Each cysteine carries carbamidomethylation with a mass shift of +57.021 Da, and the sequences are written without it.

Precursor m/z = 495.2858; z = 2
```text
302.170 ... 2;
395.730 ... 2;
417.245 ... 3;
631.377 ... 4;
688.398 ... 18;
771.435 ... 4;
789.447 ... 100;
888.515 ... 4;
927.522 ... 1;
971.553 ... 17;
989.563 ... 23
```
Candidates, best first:
#1 TVTGK(hib)IER 0.75
#2 TVTGK(hib)LER 0.10
Leucine and isoleucine cannot be told apart here.
Measured neutral mass: 988.557 Da
Ions assigned under the best match: b(3) (302.170); y(3) (417.245); y(4) (631.377); y(5) (688.398); y(6)-H2O (771.435); y(6) (789.447); y(7) (888.515); precursor (989.563)

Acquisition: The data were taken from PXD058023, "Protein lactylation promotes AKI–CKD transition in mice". The sample analysed here came from Mus musculus. Sample conditions: material: kidney. Enzyme used for proteolysis: trypsin. Spectra from timsTOF Pro. These are deconvoluted peaks, so an ion of higher charge, the precursor included, can appear at its 1+ m/z.